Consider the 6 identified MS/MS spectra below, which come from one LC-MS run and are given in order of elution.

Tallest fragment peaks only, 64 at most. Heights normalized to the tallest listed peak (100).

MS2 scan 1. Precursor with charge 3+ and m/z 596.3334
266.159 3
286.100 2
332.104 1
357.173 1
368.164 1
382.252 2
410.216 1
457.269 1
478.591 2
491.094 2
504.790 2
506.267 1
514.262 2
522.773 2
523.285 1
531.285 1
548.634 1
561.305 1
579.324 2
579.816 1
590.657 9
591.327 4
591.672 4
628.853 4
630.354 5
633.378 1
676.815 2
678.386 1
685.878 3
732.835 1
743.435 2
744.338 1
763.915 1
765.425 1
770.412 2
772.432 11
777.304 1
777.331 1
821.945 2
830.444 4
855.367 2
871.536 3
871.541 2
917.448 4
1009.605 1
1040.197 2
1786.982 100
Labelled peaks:
630.35	y7
743.44	y8 +L
871.54	y9 +K
628.85	y12++ +FTH
678.39	y13++ +V
772.43	y15++ +ST
531.29	b5
522.77	b9++
579.32	b10++ +L
685.88	b12++ +NV
763.92	y15-NH3++
514.26	b9-NH3++
590.66	precursor-NH3+++
1786.98	precursor
Match: KDSTVFTHKLNVGGGVK (highly likely, 90%)
Elemental formula: C79H131N23O24 | Mass error: +2.6 ppm | Taxon: Flavobacterium johnsoniae | Residues the ladder does not order: K1-D2, S3-T4, F6-H8, N11-V12, G13-K17

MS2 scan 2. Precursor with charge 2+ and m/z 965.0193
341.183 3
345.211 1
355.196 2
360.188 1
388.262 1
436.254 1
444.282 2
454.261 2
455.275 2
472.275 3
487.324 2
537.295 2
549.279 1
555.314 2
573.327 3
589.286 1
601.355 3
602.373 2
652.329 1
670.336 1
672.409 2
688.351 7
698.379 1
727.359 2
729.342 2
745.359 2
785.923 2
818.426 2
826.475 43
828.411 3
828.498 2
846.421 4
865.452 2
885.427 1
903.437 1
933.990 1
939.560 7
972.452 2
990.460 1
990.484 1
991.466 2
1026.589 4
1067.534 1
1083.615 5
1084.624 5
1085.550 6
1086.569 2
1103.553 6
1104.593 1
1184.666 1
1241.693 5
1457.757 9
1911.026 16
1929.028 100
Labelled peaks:
388.26	y3 +QIK
487.32	y4 +V
601.36	y5 +N
672.41	y6 +A
826.48	y8 +PG
939.56	y9 +L
1026.59	y10 +S
1083.62	y11 +G
1184.67	y12 +T
1241.69	y13 +G
1457.76	y15 +TD
785.92	y16++ +I
472.28	b5
573.33	b6 +T
688.35	b7 +D
745.36	b8 +G
846.42	b9 +T
903.44	b10 +G
990.48	b11 +S
1103.55	b12 +L
341.18	b4-H2O
454.26	b5-H2O
555.31	b6-H2O
670.34	b7-H2O
727.36	b8-H2O
828.41	b9-H2O
885.43	b10-H2O
972.45	b11-H2O
1085.55	b12-H2O
444.28	a5
818.43	a9
1929.03	precursor
355.20	GSLP internal
1084.62	y11 13C
Match: VTGTITDGTGSLPGANVQIK (almost certain, 99%)
Elemental formula: C82H141N23O30 | Mass error: +1.3 ppm | Residues the ladder does not order: V1-T4, P13-G14, Q18-K20

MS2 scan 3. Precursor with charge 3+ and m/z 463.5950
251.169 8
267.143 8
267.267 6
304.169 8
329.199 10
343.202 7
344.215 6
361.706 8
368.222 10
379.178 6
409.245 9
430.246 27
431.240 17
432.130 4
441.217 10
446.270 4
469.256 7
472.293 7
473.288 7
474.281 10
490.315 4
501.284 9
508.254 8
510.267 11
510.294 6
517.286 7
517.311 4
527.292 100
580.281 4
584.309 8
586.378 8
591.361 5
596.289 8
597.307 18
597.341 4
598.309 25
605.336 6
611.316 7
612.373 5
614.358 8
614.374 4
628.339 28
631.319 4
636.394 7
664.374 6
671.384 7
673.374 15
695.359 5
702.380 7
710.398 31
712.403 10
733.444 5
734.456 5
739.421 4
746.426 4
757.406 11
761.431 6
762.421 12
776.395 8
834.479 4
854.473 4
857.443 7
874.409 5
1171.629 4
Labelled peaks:
527.29	y5
628.34	y6 +T
517.31	b5
761.43	b7 +PF
510.27	y5-NH3
611.32	y6-NH3
1171.63	y11-H2O
329.20	b3-H2O
597.34	b6-NH3
Match: AKFGLPFTPSAPR (almost certain, 99%)
Elemental formula: C66H101N17O16 | Mass error: +1.4 ppm | Taxon: Flavobacterium johnsoniae | Residues the ladder does not order: A1-L5, P6-F7, P9-R13

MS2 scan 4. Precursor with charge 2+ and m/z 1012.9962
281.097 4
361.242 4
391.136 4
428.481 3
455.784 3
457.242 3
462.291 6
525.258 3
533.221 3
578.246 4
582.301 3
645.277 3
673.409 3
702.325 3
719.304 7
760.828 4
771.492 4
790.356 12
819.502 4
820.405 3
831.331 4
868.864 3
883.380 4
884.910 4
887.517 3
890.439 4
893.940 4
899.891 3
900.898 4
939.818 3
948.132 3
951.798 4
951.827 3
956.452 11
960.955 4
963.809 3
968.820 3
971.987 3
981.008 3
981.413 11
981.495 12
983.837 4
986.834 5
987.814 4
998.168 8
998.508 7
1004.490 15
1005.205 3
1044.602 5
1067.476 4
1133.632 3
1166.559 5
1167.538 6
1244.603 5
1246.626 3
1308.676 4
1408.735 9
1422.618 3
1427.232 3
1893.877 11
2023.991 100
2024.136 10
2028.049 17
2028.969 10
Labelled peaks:
361.24	y3 +TLK
462.29	y4 +T
771.49	y7 +PVI
1044.60	y10 +GTD
391.14	b3 +DM[Oxidation]Q
719.30	b6 +TNL
981.41	b8 +DF
1004.49	precursor-NH3++
Match: DM[Oxidation]QTNLDFGTDPVITTLK (highly likely, 90%)
Elemental formula: C87H141N21O32S | Mass error: +0.3 ppm | Taxon: Flavobacterium johnsoniae | Residues the ladder does not order: D1-Q3, T4-L6, D7-F8, G9-D11, P12-I14, T16-K18

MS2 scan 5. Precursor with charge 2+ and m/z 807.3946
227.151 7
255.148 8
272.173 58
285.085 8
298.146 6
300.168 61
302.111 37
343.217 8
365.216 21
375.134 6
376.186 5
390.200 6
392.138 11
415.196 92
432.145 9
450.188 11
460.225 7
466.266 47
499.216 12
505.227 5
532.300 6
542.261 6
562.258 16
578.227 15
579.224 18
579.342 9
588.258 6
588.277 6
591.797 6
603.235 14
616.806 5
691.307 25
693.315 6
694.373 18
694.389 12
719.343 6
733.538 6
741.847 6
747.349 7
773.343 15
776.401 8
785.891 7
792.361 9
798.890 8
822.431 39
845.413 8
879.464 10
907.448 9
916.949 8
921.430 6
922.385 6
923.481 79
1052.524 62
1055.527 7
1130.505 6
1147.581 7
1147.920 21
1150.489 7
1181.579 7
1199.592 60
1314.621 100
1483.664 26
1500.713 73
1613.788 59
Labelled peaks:
365.22	y3 +FAK
466.27	y4 +T
579.34	y5 +L
694.37	y6 +D
822.43	y7 +Q
923.48	y8 +T
1052.52	y9 +E
1199.59	y10 +F
1314.62	y11 +D
1500.71	y12 +W
300.17	b2 +IW
415.20	b3 +D
562.26	b4 +F
691.31	b5 +E
792.36	b6 +T
1181.58	y10-H2O
591.80	y10-NH3++
1483.66	y12-NH3
741.85	y12-H2O++
1130.51	b9-H2O
272.17	a2
798.89	precursor-NH3++
1613.79	precursor
302.11	WD internal
578.23	WDFE internal
Match: IWDFETQDLTFAK (almost certain, 99%)
Elemental formula: C76H108N16O23 | Mass error: -1.7 ppm | Residues the ladder does not order: F11-K13

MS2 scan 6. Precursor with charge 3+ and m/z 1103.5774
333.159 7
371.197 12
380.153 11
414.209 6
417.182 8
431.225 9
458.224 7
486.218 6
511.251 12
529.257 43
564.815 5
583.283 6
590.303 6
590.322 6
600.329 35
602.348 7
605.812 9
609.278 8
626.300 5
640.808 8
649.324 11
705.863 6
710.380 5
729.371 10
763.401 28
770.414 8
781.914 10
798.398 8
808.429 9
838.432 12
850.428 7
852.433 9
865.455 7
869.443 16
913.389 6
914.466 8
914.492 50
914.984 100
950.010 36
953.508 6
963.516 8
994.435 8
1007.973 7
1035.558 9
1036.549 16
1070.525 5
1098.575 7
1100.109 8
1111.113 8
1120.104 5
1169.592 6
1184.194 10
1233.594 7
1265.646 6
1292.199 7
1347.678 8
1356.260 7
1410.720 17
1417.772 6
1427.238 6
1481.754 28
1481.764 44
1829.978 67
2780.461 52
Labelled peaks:
600.33	y5
763.40	y6 +Y
850.43	y7 +S
963.52	y8 +I
781.91	y14++
914.49	y17++ +PPA
950.01	y18++ +A
1120.10	y22++
2780.46	y28
458.22	b5
529.26	b6 +A
798.40	b9 +PTA
869.44	b10 +A
1070.53	b12 +NS
1410.72	b16
1481.76	b17 +A
808.43	y15-H2O++
1111.11	y22-H2O++
511.25	b6-H2O
333.16	NAF internal
Match: ADIGTAPTAANSGIGIAPPAPLNAFGISYPLQDK (highly likely, 90%)
Elemental formula: C149H234N38O47 | Mass error: +0.5 ppm | Taxon: Flavobacterium johnsoniae | Residues the ladder does not order: A1-T5, P7-A9, N11-S12, G13-I16, P18-A20, P21-G26, P30-K34

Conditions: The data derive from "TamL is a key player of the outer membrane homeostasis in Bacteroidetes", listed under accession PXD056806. Source organism: Flavobacterium johnsoniae. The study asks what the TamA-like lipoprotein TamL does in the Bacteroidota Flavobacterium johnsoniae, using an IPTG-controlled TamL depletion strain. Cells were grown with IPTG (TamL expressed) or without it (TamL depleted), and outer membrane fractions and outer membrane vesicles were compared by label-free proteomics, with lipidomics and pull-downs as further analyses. Experimental condition: medium: CYE medium. Peptides were generated by digestion with trypsin. The peptides were measured on timsTOF Pro.